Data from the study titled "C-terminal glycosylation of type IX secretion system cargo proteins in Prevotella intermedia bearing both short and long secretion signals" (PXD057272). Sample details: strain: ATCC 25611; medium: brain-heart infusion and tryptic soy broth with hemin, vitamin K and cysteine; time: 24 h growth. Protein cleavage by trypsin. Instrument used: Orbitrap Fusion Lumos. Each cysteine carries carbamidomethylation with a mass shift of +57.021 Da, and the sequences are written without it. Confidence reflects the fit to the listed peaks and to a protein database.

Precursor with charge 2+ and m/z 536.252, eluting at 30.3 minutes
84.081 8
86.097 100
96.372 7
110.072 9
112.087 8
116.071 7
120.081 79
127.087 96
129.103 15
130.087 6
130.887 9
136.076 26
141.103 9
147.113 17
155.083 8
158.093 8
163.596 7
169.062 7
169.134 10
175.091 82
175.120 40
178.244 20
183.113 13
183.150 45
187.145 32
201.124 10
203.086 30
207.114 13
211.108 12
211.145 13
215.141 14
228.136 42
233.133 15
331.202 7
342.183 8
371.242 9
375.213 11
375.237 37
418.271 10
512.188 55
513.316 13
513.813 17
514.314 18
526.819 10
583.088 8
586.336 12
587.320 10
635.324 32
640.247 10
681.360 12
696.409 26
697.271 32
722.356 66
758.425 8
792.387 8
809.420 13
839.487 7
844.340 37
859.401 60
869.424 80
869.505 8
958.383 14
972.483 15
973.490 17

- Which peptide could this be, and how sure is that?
  1) AMFSGCSALK	0.99

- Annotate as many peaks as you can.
  86.097 [imm. L/I], 175.091 [a2+], 869.424 [y8+], 120.081 [imm. F], 722.356 [y7+], 635.324 [y6+], 203.086 [b2+], 147.113 [y1+], 129.103 [y1-H2O+], 418.271 [y4+], 84.081 [imm. K-NH3], 130.087 [y1-NH3+]

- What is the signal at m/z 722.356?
  The annotation at m/z 722.356 is y7+, which stands for the last 7 residues (SGCSALK), charge 1+.

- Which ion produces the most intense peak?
  The identity of the m/z 86.097 peak is imm. L/I: the immonium ion of leucine or isoleucine.